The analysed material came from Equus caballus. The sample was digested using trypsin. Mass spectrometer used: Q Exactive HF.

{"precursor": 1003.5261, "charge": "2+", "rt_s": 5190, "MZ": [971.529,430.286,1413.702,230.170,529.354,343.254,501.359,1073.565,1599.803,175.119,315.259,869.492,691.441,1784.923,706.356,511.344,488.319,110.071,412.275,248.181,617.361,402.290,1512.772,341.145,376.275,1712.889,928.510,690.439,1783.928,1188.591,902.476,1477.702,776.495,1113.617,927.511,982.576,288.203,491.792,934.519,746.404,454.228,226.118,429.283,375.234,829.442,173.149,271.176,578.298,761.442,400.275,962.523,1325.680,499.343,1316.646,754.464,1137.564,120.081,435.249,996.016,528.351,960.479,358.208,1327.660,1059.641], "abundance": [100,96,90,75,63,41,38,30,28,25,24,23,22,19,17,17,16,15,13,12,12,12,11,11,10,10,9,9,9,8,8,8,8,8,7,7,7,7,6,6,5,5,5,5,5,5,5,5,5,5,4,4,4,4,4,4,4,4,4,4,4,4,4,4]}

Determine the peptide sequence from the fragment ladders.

A neutral mass of 2005.038 Da follows from the precursor at m/z 1003.5261 with charge 2+.

y series read C-terminus first; origin at water plus a proton (19.018):
y1 175.119: +156.101 = R
y2 288.203: +113.084 = L/I
y3 375.234: +87.031 = S
y4 488.319: +113.085 = L/I
y5 617.361: +129.042 = E
y6 746.404: +129.043 = E
y? 1137.564: +391.160 = unidentified residues
y? 1477.702: +340.138 = unidentified residues
From the last y ion to the intact peptide (MH+): 528.34 = a gap that could be L/I + W, after taking off the terminal +229.16

Here is the b series, read from the N-terminus and starting from a proton (1.007):
b1 343.254: +342.247 = L/I with the terminal +229.16
b2 430.286: +87.032 = S
b3 529.354: +99.068 = V
b5 754.464: +225.110 = a gap that could be P + Q
b6 869.492: +115.028 = D
b7 982.576: +113.084 = L/I
b8 1113.617: +131.041 = M

From b 1113.617, y 746.404 and the neutral mass: 147.03 = M(+15.99)

Sequence with mass gaps: [+229.1629]-LSV(225.110 Da)DLMM[+15.9949]EELSLR. L stands for leucine or isoleucine, which have the same mass.

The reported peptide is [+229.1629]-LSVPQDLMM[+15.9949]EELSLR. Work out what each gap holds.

PQ accounts for the 225.110 gap (calc. 225.111).
Whole peptide: calculated 2005.043 Da, measured 2005.038.

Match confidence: 0.90
Competing matches: [+229.1629]-LSVPQDLM[+15.9949]MEELSLR, probability 0.05
Annotation, assuming the first:
mz,ion
971.529,parent-CH4SO 2+
430.286,b2
1413.702,y12-CH4SO
230.170,cleaved tag
529.354,b3
343.254,b1
501.359,a3
1073.565,y9-CH4SO
1599.803,y14-CH4SO
175.119,y1
315.259,a1
869.492,b6
511.344,b3-H2O
488.319,y4
412.275,b2-H2O
617.361,y5
402.290,a2
1512.772,y13-CH4SO
341.145,int. PQD
1188.591,y10-CH4SO
1477.702,y12
1113.617,b8
982.576,b7
288.203,y2
746.404,y6
454.228,int. PQDL
226.118,int. PQ
375.234,y3
829.442,y7-CH4SO
271.176,y2-NH3
1316.646,y11-CH4SO
754.464,b5
1137.564,y9
960.479,y8-CH4SO
358.208,y3-NH3